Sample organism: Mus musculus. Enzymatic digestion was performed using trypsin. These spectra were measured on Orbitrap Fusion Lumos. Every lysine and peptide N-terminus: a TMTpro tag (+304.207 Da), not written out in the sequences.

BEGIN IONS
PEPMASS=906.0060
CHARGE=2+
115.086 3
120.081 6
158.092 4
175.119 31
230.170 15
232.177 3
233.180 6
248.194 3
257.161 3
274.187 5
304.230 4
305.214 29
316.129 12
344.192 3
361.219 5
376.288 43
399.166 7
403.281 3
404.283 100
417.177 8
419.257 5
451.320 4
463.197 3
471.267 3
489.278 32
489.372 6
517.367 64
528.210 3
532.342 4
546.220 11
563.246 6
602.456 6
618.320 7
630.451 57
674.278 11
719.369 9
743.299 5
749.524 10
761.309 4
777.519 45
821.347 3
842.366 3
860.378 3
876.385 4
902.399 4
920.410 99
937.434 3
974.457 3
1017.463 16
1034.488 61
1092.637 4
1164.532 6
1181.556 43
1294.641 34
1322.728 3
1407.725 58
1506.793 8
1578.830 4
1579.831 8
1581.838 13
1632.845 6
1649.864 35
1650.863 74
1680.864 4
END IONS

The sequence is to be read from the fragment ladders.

The precursor ion at m/z 906.0060 carries charge 2+, so its neutral mass is 1809.997 Da.

Stepping through the y ions from the C-terminus, beginning from water plus a proton (19.018):
y1 175.119: +156.101 = R
y2 274.187: +99.068 = V
y3 361.219: +87.032 = S
y4 489.278: +128.059 = Q
y5 618.320: +129.042 = E
y6 719.369: +101.049 = T
y 937.434: +218.065 = a gap, perhaps A + M(+15.99), or M + S
y 1034.488: +97.054 = P
y 1181.556: +147.068 = F
y 1294.641: +113.085 = L/I
y 1407.725: +113.084 = L/I
From: last y ion; to: whole peptide (MH+); difference: 403.28 = V with the terminal +304.21

b series, reading in from the N-terminus, initial value a proton (1.007):
b1 404.283: +403.276 = V with the terminal +304.21
b2 517.367: +113.084 = L/I
b3 630.451: +113.084 = L/I
b4 777.519: +147.068 = F
b6 1092.637: +315.118 = a gap, perhaps E + W
b8 1322.728: +230.091 = a gap, perhaps E + T, or M + V

The steps fix VLLFP[gap 218.065]TEQSVR, where a mass stands for residues that they leave open. Any L could be I.

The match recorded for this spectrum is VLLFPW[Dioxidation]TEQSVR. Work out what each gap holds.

- W[Dioxidation]: calculated 218.069, observed 218.065
Whole peptide: calculated 1809.995 Da, measured 1809.997.

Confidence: highly likely, 90%
Matched peaks: 404.283 is b1, 920.410 is y7-NH3, 517.367 is b2, 1034.488 is y8, 1407.725 is y11, 630.451 is b3, 777.519 is b4, 1181.556 is y9, 376.288 is a1, 1294.641 is y10, 489.278 is y4, 175.119 is y1, 305.214 is cleaved tag, 1017.463 is y8-NH3, 316.129 is int PW[Dioxidation], 546.220 is int PW[Dioxidation]TE, 674.278 is int PW[Dioxidation]TEQ, 749.524 is a4, 719.369 is y6, 417.177 is int PW[Dioxidation]T, 399.166 is int PW[Dioxidation]T-H2O, 618.320 is y5, 602.456 is a3, 120.081 is imm(F), 489.372 is a2, 1164.532 is y9-NH3, 361.219 is y3, 274.187 is y2, 761.309 is int PW[Dioxidation]TEQS, 158.092 is y1-NH3, 1092.637 is b6, 471.267 is y4-H2O, 257.161 is y2-NH3, 937.434 is y7, 1322.728 is b8, 344.192 is y3-NH3, 463.197 is int FPW[Dioxidation]